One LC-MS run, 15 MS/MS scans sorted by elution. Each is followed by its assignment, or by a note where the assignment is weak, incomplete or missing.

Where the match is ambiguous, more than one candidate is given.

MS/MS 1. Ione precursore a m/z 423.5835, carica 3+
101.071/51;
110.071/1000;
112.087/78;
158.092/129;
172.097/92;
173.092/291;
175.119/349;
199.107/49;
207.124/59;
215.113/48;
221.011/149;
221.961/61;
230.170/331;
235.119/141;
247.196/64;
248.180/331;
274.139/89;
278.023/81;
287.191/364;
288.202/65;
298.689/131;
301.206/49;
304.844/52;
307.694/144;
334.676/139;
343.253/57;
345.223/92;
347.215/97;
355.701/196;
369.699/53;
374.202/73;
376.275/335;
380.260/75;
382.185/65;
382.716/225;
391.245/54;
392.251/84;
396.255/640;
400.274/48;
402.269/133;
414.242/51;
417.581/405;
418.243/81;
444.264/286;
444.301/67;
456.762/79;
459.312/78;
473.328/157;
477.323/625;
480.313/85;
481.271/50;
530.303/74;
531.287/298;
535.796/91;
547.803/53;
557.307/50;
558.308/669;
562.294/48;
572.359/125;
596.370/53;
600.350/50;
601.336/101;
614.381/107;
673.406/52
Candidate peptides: {"[+229.1629]-VDNPHTK[+229.1629]": 0.95}
Theoretical neutral mass: 1267.7290 Da
Protein: Alpha-1,4-glucan:maltose-1-phosphate maltosyltransferase (glgE, A0ABX6NFE2)
Taxon: Oceanidesulfovibrio marinus
Order not shown by the fragments: V1-D2
Peaks accounted for: Imm-H (110.071) | whole tag (230.170) | y3-H2O^2 (298.689) | y3^2 (307.694) | y4-H2O^2 (347.215) | y1 (376.275) | parent-H2O^3 (417.581) | b2 (444.264) | y2-H2O (459.312) | y2 (477.323) | b3 (558.308) | y3-H2O (596.370) | y3 (614.381)

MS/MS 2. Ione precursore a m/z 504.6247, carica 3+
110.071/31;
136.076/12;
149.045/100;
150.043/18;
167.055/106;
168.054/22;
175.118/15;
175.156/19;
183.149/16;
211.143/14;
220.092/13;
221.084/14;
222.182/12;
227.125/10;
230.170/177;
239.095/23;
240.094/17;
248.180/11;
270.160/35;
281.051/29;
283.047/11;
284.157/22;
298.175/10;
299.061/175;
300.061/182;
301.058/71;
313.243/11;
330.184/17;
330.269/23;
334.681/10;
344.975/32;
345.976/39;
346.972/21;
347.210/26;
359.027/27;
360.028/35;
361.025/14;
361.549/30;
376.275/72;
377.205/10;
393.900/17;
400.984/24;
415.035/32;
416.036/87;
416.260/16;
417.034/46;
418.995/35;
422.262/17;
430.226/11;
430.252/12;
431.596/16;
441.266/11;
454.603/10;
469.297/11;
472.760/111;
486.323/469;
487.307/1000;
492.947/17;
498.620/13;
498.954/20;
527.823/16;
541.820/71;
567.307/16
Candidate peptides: {"[+229.1629]-EAHTGK[+229.1629]PLSN": 0.45}
Peaks accounted for: Imm-H (110.071) | y2 (220.092) | whole tag (230.170) | b3^2 (284.157) | b4^2 (334.681) | y4 (430.226) | b2 (430.252) | parent-H2O^3 (498.620) | parent-H2O^3+i (498.954) | b6^2 (541.820) | b3 (567.307)

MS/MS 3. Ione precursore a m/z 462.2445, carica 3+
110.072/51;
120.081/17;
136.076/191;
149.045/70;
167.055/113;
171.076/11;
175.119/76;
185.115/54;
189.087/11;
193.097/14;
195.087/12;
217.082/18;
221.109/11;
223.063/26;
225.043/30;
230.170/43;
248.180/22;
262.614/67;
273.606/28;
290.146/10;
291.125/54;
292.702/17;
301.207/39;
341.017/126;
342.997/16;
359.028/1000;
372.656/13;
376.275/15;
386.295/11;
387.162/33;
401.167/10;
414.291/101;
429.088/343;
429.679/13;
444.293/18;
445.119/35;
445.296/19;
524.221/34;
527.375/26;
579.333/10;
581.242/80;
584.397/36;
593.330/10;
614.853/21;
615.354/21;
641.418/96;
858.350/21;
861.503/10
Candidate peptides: {"[+229.1629]-ALLGGYGHD[-18.0106]DR": 0.85}
Theoretical neutral mass: 1383.7098 Da
Order not shown by the fragments: none
Peaks accounted for: Imm-H (110.072) | Imm-Y (136.076) | y1 (175.119) | whole tag (230.170) | y4^2 (262.614) | y2 (290.146) | y5^2 (291.125) | b1 (301.207) | y6^2 (372.656) | a2 (386.295) | y3 (387.162) | y7^2 (401.167) | b2 (414.291) | y8^2 (429.679) | y4 (524.221) | b3 (527.375) | y5 (581.242) | b4 (584.397) | b5 (641.418) | y8 (858.350) | b7 (861.503)

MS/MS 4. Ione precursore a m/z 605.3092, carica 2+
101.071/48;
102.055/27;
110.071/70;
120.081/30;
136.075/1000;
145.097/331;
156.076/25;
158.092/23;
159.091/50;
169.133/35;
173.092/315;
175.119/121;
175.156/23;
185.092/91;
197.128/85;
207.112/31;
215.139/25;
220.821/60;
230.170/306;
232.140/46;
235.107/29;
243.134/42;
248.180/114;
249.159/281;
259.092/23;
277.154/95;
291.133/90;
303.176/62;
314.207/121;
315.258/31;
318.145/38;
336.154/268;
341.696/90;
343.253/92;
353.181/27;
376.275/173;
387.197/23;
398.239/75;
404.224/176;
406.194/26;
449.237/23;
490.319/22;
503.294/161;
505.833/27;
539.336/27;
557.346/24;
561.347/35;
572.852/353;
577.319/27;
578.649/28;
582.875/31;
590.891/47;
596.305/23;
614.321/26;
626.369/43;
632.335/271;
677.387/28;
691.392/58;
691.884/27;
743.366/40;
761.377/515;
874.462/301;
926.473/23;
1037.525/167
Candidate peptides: {"TAYLEEVTAGR": 0.99}
Theoretical neutral mass: 1208.6037 Da
Order not shown by the fragments: T1-A2
Peaks accounted for: Imm-E (102.055) | Imm-Y (136.075) | a2 (145.097) | y1-NH3 (158.092) | b2 (173.092) | y1 (175.119) | int AY-CO (207.112) | int LE-CO (215.139) | y2 (232.140) | int AY (235.107) | int LE (243.134) | int YL-CO (249.159) | int EE (259.092) | int YL (277.154) | y3 (303.176) | b3-H2O (318.145) | b3 (336.154) | y4-NH3 (387.197) | y4 (404.224) | int YLE (406.194) | b4 (449.237) | y5 (503.294) | parent-H2O^2 (596.305) | y6-H2O (614.321) | y6 (632.335) | y7-H2O (743.366) | y7 (761.377) | y8 (874.462) | y9 (1037.525)

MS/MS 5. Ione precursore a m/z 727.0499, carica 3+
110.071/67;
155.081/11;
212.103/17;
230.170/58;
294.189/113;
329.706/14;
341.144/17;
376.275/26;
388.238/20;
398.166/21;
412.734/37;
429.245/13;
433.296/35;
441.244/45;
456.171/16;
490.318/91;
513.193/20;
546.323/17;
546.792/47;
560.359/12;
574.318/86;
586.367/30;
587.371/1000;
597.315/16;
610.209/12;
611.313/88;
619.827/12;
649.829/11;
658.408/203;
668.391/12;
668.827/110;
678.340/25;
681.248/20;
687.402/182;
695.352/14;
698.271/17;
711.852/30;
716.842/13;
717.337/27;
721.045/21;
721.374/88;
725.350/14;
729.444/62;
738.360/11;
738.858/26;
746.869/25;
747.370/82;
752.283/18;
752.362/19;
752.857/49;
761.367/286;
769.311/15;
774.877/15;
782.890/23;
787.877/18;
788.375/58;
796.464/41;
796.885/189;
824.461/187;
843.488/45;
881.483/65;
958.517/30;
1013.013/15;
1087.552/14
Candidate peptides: {"[+229.1629]-GTWIHGPNEDNAAPGGK[+229.1629]": 0.99}
Theoretical neutral mass: 2178.1224 Da
Order not shown by the fragments: G1-T2, P7-N8
Peaks accounted for: Imm-H (110.071) | int GP (155.081) | int PN (212.103) | whole tag (230.170) | y4^2 (294.189) | y5^2 (329.706) | int PNE (341.144) | y1 (376.275) | b2 (388.238) | int GPNE (398.166) | b5^2 (412.734) | y2 (433.296) | b6^2 (441.244) | int PNED (456.171) | y3 (490.318) | a3 (546.323) | b8^2 (546.792) | b3 (574.318) | y4 (587.371) | b9^2 (611.313) | y11^2 (649.829) | y5 (658.408) | b10^2 (668.827) | y12^2 (678.340) | b4 (687.402) | b11-H2O^2 (716.842) | b11-NH3^2 (717.337) | parent-H2O^3 (721.045) | parent-NH3^3 (721.374) | y6 (729.444) | y13-NH3^2 (738.360) | y13^2 (746.869) | b12-H2O^2 (752.362) | b12-NH3^2 (752.857) | b12^2 (761.367) | b13-H2O^2 (787.877) | b13-NH3^2 (788.375) | a5 (796.464) | b13^2 (796.885) | b5 (824.461) | y7 (843.488) | b6 (881.483) | y8 (958.517) | y9 (1087.552)

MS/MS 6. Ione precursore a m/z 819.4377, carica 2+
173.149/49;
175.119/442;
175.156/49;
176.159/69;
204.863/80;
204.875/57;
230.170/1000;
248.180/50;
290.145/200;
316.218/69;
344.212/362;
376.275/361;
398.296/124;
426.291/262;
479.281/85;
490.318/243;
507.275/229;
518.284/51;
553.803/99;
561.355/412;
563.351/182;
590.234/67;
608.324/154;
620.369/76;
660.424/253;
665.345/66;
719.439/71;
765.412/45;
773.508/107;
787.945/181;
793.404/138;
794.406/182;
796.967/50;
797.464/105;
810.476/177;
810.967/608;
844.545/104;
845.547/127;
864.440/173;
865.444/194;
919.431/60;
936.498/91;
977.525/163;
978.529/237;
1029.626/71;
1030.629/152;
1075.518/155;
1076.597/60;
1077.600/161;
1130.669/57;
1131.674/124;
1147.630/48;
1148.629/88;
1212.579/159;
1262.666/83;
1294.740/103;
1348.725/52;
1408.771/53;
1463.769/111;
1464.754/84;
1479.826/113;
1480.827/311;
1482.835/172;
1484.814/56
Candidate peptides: {"[+229.1629]-PVHGVAMNALEDR": 0.99}
Theoretical neutral mass: 1636.8558 Da
Protein: AmmeMemoRadiSam system radical SAM enzyme (amrS, A0A6P1ZC42)
Taxon: Oceanidesulfovibrio marinus
Order not shown by the fragments: P1-V2, A6-N8, L10-E11
Peaks accounted for: y1 (175.119) | whole tag (230.170) | y2 (290.145) | a2 (398.296) | b2 (426.291) | b8^2 (518.284) | b9^2 (553.803) | b3 (563.351) | b4 (620.369) | b5 (719.439) | y8 (919.431) | y10 (1075.518) | y11 (1212.579) | b11 (1348.725)

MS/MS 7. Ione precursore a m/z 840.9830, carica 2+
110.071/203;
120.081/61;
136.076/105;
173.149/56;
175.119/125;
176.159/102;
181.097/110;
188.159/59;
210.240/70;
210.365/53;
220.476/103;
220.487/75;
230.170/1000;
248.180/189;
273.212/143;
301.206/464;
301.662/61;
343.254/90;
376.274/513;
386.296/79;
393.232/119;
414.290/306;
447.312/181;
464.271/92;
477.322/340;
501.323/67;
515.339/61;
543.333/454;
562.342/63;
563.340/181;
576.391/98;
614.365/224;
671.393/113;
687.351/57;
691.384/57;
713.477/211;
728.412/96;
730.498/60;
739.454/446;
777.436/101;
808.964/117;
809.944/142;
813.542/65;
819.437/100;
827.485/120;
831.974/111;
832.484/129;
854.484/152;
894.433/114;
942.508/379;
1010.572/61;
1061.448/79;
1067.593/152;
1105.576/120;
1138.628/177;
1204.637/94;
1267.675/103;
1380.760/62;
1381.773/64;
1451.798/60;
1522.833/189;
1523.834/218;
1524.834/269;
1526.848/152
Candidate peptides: {"[+229.1629]-ALEAGGVDYVTK[+229.1629]": 0.99}
Theoretical neutral mass: 1679.9500 Da
Order not shown by the fragments: none
Peaks accounted for: Imm-Y (136.076) | whole tag (230.170) | a1 (273.212) | b1 (301.206) | y1 (376.274) | a2 (386.296) | b2 (414.290) | y2 (477.322) | a3 (515.339) | b3 (543.333) | y3 (576.391) | b4 (614.365) | b5 (671.393) | b6 (728.412) | y4 (739.454) | b7 (827.485) | parent-H2O^2 (831.974) | y5 (854.484) | b8 (942.508) | y7 (1010.572) | y8 (1067.593) | b9 (1105.576) | y9 (1138.628) | b10 (1204.637) | y10 (1267.675) | y11 (1380.760) | y11+i (1381.773)

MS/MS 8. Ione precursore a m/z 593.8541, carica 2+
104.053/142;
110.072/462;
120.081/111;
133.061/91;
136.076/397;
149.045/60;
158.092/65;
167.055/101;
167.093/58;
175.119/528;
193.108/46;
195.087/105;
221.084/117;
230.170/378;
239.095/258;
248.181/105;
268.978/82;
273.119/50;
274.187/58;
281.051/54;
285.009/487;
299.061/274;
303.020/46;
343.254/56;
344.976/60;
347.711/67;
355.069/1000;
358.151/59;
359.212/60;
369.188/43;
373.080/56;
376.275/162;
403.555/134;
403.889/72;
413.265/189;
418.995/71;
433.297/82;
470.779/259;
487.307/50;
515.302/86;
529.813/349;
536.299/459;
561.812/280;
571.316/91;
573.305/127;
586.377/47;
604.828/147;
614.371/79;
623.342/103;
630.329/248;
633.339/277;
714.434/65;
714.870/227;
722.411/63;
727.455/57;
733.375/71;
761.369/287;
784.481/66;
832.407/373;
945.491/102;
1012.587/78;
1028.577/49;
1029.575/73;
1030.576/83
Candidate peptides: {"[+229.1629]-GVEVLGLDR": 0.70}
Peaks accounted for: y1-NH3 (158.092) | y1 (175.119) | whole tag (230.170) | y2-NH3 (273.119) | a3 (487.307) | b3 (515.302) | a4 (586.377) | b4 (614.371) | b5 (727.455) | b6 (784.481) | b8 (1012.587)

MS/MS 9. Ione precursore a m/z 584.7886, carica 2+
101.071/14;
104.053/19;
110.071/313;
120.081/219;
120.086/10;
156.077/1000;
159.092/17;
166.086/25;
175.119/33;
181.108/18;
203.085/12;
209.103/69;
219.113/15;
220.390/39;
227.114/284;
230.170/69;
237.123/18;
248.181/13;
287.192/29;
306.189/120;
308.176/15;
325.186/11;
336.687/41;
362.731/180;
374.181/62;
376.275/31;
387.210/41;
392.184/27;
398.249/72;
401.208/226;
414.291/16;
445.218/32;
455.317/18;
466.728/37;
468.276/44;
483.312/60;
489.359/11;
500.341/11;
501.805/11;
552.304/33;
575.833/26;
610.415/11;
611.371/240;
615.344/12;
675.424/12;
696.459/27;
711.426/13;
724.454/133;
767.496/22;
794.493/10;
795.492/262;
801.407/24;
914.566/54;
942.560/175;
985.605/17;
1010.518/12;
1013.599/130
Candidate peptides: {"[+229.1629]-THFGEMAF": 0.85}
Theoretical neutral mass: 1167.5586 Da
Protein: Cyclic nucleotide-binding domain-containing protein (DQK91_00390, A0A6P1ZPJ3)
Taxon: Oceanidesulfovibrio marinus
Order not shown by the fragments: T1-H2
Peaks accounted for: Imm-M (104.053) | Imm-H (110.071) | Imm-F (120.081) | y1 (166.086) | y2-H2O (219.113) | whole tag (230.170) | y2 (237.123) | b4^2 (336.687) | b5^2 (401.208) | b6^2 (466.728) | b2 (468.276) | b3 (615.344) | b5 (801.407)

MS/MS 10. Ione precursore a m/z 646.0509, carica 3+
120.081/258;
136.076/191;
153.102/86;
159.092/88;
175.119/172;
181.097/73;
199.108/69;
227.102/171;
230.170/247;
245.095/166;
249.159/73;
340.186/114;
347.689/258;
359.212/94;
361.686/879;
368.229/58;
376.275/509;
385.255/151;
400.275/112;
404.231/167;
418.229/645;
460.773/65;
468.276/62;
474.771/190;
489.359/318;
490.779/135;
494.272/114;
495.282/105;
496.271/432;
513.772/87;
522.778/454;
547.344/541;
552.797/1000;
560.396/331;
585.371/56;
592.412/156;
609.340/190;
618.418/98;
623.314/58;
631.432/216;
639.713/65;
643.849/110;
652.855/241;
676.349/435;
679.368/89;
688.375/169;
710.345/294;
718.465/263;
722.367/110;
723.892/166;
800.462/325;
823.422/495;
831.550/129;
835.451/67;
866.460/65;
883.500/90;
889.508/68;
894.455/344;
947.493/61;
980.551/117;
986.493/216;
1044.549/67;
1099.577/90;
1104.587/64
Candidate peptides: {"[+229.1629]-RYPTLEDLSAAIK[+229.1629] via the M+1 peak": 0.99}
Theoretical neutral mass: 1934.1243 Da
Order not shown by the fragments: R1-E6
Peaks accounted for: Imm-Y (136.076) | whole tag (230.170) | y1 (376.275) | y2 (489.359) | b6^2 (495.282) | b7^2 (552.797) | y3 (560.396) | b8^2 (609.340) | y4 (631.432) | parent-H2O^3 (639.713) | b9-H2O^2 (643.849) | b9^2 (652.855) | b10-H2O^2 (679.368) | b10^2 (688.375) | y5 (718.465) | b11^2 (723.892) | y6 (831.550) | b7 (1104.587)

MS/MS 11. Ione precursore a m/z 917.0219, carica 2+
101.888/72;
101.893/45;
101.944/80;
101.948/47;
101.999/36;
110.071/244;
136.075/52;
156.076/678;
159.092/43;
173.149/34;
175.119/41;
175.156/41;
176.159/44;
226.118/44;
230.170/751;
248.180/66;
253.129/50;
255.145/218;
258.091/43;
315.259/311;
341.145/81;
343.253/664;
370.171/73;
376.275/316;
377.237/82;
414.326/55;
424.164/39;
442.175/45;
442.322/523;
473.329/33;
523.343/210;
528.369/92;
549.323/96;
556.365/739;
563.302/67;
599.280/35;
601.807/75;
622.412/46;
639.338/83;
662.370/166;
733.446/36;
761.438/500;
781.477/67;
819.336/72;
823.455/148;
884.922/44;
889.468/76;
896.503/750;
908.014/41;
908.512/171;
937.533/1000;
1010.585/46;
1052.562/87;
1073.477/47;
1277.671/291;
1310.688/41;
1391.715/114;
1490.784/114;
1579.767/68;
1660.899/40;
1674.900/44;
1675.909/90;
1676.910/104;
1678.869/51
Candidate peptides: {"[+229.1629]-IVNPQDPW[+31.9898]VFK[+229.1629]": 0.90}
Theoretical neutral mass: 1832.0238 Da
Order not shown by the fragments: P4-Q5, P7-W8
Peaks accounted for: Imm-W (159.092) | int PQ (226.118) | whole tag (230.170) | a1 (315.259) | int PQD (341.145) | b1 (343.253) | y1 (376.275) | a2 (414.326) | b2 (442.322) | y2 (523.343) | a3 (528.369) | b3 (556.365) | y3 (622.412) | y8^2 (639.338) | b5 (781.477) | y4-NH3 (823.455) | b6 (896.503) | parent-H2O^2 (908.014) | parent-NH3^2 (908.512) | y5 (937.533) | y6 (1052.562) | y8 (1277.671) | b9 (1310.688) | y9 (1391.715) | y10 (1490.784)

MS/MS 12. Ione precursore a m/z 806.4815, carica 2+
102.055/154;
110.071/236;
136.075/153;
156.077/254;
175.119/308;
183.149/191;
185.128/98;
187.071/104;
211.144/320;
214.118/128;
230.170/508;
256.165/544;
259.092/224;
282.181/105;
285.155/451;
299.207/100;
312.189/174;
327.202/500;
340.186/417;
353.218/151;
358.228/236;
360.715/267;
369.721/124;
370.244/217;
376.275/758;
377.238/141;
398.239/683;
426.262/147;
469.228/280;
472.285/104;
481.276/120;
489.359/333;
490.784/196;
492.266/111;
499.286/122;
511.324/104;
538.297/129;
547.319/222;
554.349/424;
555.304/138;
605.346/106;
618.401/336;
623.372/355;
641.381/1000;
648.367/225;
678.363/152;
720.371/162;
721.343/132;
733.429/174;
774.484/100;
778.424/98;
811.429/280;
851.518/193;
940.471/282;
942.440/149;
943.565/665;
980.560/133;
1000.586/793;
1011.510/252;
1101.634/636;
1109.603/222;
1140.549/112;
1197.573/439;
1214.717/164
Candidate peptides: {"AAIAALTGPLDELK[+229.1629]": 0.99}
Theoretical neutral mass: 1610.9446 Da
Protein: Pyridoxal phosphate-dependent aminotransferase (E8L03_14165, A0ABX6NHG1)
Taxon: Oceanidesulfovibrio marinus
Order not shown by the fragments: A1-I3, P9-L10
Peaks accounted for: Imm-E (102.055) | whole tag (230.170) | b3 (256.165) | a4 (299.207) | b4 (327.202) | a5 (370.244) | y1 (376.275) | b5 (398.239) | y2 (489.359) | b6 (511.324) | y3 (618.401) | y4 (733.429) | y6 (943.565) | y7 (1000.586) | y8 (1101.634) | y9 (1214.717)

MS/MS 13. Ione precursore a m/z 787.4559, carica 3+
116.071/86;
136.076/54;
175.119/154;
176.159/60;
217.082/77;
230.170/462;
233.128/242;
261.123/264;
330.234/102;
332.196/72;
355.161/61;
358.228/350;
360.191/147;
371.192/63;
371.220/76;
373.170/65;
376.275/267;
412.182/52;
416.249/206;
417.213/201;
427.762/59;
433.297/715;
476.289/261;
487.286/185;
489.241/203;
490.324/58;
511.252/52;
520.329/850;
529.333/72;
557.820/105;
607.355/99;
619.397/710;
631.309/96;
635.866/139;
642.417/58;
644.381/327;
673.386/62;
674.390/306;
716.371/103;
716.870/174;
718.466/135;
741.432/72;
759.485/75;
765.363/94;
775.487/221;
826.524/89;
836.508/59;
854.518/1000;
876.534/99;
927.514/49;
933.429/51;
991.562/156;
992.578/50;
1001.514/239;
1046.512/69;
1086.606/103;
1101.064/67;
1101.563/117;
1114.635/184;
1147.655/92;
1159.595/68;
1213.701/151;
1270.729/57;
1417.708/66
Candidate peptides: {"[+229.1629]-ALTEPLPYVGVDTGVVSGK[+229.1629]": 0.99}
Theoretical neutral mass: 2359.3405 Da
Order not shown by the fragments: A1-E4, P7-Y8
Peaks accounted for: Imm-Y (136.076) | int DT (217.082) | whole tag (230.170) | int PY-CO (233.128) | int PY (261.123) | int PYV (360.191) | int VGVD (371.192) | int GVDT (373.170) | y1 (376.275) | int PYVG (417.213) | y2 (433.297) | y3 (520.329) | y4 (619.397) | int PYVGVD (631.309) | b4 (644.381) | y5 (718.466) | b5 (741.432) | y6 (775.487) | a6 (826.524) | b6-H2O (836.508) | b6 (854.518) | y7 (876.534) | y8 (991.562) | b8 (1114.635) | y10 (1147.655) | b9 (1213.701) | b10 (1270.729)

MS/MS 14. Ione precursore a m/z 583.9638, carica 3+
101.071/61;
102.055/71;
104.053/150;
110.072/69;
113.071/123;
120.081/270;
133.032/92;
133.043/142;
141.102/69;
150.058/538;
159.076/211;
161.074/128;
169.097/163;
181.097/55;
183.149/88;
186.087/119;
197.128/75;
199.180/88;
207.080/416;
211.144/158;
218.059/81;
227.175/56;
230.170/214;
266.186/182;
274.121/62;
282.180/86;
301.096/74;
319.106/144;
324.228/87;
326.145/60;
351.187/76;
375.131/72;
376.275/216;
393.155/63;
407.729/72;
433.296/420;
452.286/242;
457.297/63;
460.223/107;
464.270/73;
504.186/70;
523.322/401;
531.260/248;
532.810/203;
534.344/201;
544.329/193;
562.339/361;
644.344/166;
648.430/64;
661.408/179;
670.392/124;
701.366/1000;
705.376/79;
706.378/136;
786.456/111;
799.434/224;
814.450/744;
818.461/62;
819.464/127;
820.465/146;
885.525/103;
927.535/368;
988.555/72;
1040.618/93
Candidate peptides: {"[+229.1629]-DDALGILIC[+57.0215]GTGQGM": 0.99}
Theoretical neutral mass: 1748.8640 Da
Protein: Ribose 5-phosphate isomerase B (rpiB, A0A6P1ZMN2)
Taxon: Oceanidesulfovibrio marinus
Order not shown by the fragments: D1-D2, C9-Q13
Peaks accounted for: Imm-Q (101.071) | Imm-M (104.053) | Imm-C(cam) (133.043) | y1 (150.058) | y2 (207.080) | whole tag (230.170) | int C[+57.0215]GT-H2O (301.096) | int C[+57.0215]GT (319.106) | y4-NH3 (375.131) | b2 (460.223) | b3 (531.260) | b4 (644.344) | b5 (701.366) | a6 (786.456) | b6 (814.450) | b7 (927.535) | b8 (1040.618)

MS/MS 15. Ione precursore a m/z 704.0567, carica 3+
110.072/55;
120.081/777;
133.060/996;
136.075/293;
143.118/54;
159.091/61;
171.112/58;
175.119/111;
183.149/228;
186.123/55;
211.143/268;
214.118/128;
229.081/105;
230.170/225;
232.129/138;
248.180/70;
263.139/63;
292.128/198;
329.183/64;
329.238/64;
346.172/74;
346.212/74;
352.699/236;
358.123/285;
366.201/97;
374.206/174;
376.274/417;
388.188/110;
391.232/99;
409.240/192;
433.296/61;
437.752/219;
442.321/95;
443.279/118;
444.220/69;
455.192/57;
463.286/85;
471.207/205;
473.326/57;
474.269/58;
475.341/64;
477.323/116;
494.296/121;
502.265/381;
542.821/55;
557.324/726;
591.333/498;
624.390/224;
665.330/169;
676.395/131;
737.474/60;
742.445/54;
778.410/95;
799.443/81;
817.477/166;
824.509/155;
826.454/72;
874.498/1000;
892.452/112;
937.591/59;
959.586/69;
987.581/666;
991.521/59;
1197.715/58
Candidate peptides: {"[+229.1629]-AAANFLGLPLYQYLGGVN": 0.99}
Theoretical neutral mass: 2109.1462 Da
Protein: Enolase (eno, A0A6P1ZJP1)
Taxon: Oceanidesulfovibrio marinus
Order not shown by the fragments: A1-A3, F5-L6, P9-L10, Y11-L14
Peaks accounted for: Imm-F (120.081) | y1 (133.060) | Imm-Y (136.075) | int LG-CO (143.118) | int LG (171.112) | int LP-CO (183.149) | int LP (211.143) | y2-H2O (214.118) | whole tag (230.170) | y2 (232.129) | int YQ (292.128) | y4 (346.172) | int PLY (374.206) | b3 (443.279) | int YQY (455.192) | int PLYQ (502.265) | b4 (557.324) | int PLYQY (665.330) | int PLYQYL (778.410) | b6 (817.477) | b7 (874.498) | a8 (959.586) | b8 (987.581) | b10 (1197.715)

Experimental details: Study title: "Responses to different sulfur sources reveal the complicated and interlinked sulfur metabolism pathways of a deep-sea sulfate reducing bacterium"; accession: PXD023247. The sample analysed here came from Oceanidesulfovibrio marinus. Conditions of this sample: run type: fraction series; strain: CS1; material: cells. Digestion protease: trypsin. Instrument: Q Exactive Plus, HCD.